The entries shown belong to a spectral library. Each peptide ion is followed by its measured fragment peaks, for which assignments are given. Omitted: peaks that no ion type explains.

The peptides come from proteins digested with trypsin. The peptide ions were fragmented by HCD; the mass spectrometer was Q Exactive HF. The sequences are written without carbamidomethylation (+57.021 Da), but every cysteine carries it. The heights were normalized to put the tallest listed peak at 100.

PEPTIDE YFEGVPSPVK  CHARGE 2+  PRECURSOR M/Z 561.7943
120.08/42% = Imm-F
129.10/11% = y1-H2O
136.08/100% = Imm-Y
147.11/12% = y1
159.08/3% = internal EG-CO
167.08/5% = internal PS-H2O
169.13/6% = internal VP-CO
185.09/5% = internal PS
187.07/5% = internal EG
197.13/8% = internal VP
249.12/8% = internal FE-CO
264.13/4% = internal PSP-H2O
277.12/6% = internal FE
282.15/3% = internal PSP
283.14/96% = a2
311.14/12% = b2
334.14/4% = internal FEG
343.23/40% = y3
381.21/9% = internal VPSP
430.27/8% = y4
509.31/13% = y5-H2O
527.32/65% = y5
683.41/26% = y7
794.44/13% = y8-H2O
812.45/35% = y8
959.52/9% = y9
Conf.: 99%